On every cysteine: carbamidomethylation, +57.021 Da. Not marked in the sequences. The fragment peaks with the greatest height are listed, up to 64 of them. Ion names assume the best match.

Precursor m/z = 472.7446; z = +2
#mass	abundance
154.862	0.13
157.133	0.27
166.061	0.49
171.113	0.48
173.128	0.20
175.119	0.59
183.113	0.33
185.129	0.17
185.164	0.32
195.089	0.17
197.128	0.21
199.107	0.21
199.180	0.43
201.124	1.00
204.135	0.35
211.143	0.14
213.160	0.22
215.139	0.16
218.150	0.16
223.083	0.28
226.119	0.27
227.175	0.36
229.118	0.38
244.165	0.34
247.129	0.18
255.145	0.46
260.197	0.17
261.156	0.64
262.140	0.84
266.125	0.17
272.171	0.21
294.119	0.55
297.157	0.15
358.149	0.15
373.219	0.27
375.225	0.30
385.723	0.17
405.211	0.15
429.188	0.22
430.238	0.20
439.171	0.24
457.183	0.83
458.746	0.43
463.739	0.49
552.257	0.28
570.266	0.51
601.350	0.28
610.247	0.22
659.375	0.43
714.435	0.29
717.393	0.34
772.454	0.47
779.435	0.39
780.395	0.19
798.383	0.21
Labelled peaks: 262.140 [y2], 375.225 [y3], 779.435 [y7], 166.061 [b1], 223.083 [b2], 294.119 [b3], 457.183 [b4], 570.266 [b5], 798.383 [b7], 439.171 [b4-H2O], 552.257 [b5-H2O], 195.089 [a2], 266.125 [a3], 429.188 [a4], 463.739 [prec-H2O++], 405.211 [internal GAYL]
Match: [Formyl]-HGAYLLDK, good, 85%
Calculated monoisotopic mass: 943.4763 Da
Error: -1.8 ppm
Bond coverage: 7 of 7
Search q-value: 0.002
Source protein: Dihydrolipoyl dehydrogenase (lpdA, O66945)
Residues: 55-62
Species: Aquifex aeolicus
Order taken from the database: none

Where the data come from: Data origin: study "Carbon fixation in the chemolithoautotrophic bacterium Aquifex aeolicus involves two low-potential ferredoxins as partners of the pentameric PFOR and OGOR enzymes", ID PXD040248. In terms of species, the sample is from Aquifex aeolicus. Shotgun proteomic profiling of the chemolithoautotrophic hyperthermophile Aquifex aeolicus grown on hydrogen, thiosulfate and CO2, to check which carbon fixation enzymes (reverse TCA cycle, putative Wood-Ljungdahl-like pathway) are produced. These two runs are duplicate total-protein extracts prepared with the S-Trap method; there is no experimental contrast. Protease: trypsin. Run on Q Exactive, fragmented with HCD.